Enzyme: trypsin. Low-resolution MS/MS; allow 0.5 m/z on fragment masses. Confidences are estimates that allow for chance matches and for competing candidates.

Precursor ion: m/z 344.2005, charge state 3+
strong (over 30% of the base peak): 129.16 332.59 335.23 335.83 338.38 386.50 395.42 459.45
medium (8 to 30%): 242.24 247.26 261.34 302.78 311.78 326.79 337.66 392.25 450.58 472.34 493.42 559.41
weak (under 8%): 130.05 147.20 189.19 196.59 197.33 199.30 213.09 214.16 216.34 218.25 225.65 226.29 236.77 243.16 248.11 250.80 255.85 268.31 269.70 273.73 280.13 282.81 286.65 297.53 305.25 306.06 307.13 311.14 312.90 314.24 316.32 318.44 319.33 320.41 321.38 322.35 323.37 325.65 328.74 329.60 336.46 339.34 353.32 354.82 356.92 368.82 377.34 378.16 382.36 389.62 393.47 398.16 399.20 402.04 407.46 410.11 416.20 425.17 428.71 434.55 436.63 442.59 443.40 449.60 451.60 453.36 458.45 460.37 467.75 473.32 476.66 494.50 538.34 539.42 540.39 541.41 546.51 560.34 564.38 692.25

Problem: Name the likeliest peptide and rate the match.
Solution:
1) LKPQATSSAK, probability 99%

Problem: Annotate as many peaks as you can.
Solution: y1-H2O (129.16); y1 (147.20); b2 (242.24); y5++ (247.26); b5++ (269.70); y3 (305.25); b6++ (320.41); precursor-H2O+++ (338.38); y4 (392.25); y8++ (395.42); y9++ (459.45); y5 (493.42); y5 isotope (494.50); b5 (538.34); y6 (564.38)